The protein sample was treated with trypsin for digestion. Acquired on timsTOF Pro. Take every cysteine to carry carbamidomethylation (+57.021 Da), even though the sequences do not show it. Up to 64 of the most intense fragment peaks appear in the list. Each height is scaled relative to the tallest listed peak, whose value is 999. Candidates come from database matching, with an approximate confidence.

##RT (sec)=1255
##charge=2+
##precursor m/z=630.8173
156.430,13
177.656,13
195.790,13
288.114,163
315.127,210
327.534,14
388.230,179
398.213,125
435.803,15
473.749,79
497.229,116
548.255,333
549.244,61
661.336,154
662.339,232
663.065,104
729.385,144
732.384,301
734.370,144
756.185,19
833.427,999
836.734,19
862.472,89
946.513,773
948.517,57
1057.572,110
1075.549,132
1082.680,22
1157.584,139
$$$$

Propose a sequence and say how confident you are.
  NAEITAICAAAR (very high)

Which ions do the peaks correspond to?
y4	388.230
y5	548.255
y6	661.336
y7	732.384
y8	833.427
y9	946.513
y9²⁺	473.749
y10	1075.549
b3	315.127

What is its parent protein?
Serine/threonine-protein phosphatase (PDIGIT_LOCUS9960, A0A9W4UK85), residues 230 to 241.

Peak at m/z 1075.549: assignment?
m/z 1075.549 = y10; the last 10 residues (EITAICAAAR), charge 1+.